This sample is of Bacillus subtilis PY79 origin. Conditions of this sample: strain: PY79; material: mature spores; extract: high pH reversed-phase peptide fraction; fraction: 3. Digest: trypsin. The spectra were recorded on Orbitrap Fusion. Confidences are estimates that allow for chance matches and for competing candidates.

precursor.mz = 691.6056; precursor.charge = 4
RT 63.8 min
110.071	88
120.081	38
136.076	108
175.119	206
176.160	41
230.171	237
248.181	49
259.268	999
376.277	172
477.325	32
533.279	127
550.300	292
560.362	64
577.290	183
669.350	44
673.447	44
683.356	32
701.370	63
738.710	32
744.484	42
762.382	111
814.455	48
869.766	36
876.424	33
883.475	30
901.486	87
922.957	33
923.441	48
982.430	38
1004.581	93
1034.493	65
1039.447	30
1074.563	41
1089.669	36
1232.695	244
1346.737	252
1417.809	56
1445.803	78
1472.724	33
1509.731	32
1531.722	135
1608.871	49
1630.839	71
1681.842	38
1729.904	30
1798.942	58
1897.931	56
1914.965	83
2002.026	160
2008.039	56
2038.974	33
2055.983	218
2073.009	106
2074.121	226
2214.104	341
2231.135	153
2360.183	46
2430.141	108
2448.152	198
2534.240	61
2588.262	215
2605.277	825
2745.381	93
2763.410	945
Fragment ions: none
Interpretation: unidentified